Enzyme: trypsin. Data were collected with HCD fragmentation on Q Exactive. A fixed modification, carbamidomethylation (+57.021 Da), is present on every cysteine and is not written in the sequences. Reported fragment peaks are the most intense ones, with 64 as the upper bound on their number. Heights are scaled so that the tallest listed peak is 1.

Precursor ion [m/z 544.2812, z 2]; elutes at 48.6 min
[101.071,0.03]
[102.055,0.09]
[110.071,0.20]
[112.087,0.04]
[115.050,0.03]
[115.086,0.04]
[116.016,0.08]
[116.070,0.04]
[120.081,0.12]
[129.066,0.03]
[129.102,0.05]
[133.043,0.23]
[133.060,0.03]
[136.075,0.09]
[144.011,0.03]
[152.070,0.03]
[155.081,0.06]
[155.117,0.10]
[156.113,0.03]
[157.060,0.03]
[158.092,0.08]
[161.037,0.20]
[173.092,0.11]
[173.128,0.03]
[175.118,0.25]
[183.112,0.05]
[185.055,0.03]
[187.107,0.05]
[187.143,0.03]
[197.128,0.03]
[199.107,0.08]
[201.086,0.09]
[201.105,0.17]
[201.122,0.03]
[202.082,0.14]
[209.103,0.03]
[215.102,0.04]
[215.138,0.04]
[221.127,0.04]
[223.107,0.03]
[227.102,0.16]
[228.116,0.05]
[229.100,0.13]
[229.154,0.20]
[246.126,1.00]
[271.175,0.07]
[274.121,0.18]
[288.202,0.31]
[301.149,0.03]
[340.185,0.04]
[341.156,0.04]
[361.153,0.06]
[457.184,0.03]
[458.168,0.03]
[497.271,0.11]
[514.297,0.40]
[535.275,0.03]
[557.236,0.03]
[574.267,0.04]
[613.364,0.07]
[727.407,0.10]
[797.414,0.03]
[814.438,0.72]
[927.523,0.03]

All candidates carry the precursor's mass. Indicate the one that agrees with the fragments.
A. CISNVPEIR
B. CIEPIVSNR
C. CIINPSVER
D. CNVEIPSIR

Choice A (CISNVPEIR). Matched b and y ions per candidate: 10 for A, 4 for B, 4 for C and 3 for D.

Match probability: 99%
Interpreted peaks: 102.055 imm. E | 112.087 imm. R-NH3 | 133.043 a1 | 158.092 y1-NH3 | 173.128 internal IS-CO | 175.118 y1 | 183.112 internal IS-H2O | 197.128 internal VP | 199.107 internal PE-CO | 201.122 internal IS | 202.082 internal SN | 227.102 internal PE | 246.126 a2 | 271.175 y2-NH3 | 274.121 b2 | 288.202 y2 | 301.149 internal SNV | 340.185 internal PEI | 361.153 b3 | 457.184 b4-H2O | 458.168 b4-NH3 | 497.271 y4-NH3 | 514.297 y4 | 535.275 precursor-H2O^2+ | 557.236 b5-NH3 | 574.267 b5 | 613.364 y5 | 727.407 y6 | 797.414 y7-NH3 | 814.438 y7 | 927.523 y8